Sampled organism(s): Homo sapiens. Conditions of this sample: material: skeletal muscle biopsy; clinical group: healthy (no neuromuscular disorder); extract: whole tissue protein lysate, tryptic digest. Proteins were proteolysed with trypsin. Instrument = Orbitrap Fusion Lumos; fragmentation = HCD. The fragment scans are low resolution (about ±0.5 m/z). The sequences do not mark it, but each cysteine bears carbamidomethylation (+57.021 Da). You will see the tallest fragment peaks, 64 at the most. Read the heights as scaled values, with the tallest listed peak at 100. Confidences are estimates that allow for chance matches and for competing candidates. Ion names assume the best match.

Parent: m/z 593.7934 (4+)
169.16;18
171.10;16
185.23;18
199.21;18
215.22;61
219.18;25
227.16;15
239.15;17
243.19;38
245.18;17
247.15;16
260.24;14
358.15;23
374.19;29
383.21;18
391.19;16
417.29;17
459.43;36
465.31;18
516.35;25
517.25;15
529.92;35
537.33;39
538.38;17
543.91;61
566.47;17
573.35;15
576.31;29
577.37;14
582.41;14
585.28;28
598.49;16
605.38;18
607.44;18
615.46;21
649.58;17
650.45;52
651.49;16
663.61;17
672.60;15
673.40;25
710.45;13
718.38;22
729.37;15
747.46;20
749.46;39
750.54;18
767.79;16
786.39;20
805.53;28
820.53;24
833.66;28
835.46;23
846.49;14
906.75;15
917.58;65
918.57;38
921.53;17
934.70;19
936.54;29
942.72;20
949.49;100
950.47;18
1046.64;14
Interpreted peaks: 260.24 y(2) +LK; 374.19 y(3) +N; 537.33 y(4) +Y; 650.45 y(5) +L; 749.46 y(6) +V; 820.53 y(7) +A; 917.58 y(8) +P; 459.43 y(8)^2+; 1046.64 y(9) +E; 833.66 y(14)^2+; 942.72 y(16)^2+ +AM(+15.99); 243.19 b(2) +IE; 358.15 b(3) +D; 215.22 a(2); 538.38 y(4) isotope; 651.49 y(5) isotope; 750.54 y(6) isotope
Candidate: IEDMAM(+15.99)MTHLHEPAVLYNLK [40%]; else IEDM(+15.99)AMMTHLHEPAVLYNLK [30%]; else IEDMAMM(+15.99)THLHEPAVLYNLK [25%]
Precursor neutral mass: 2371.144 Da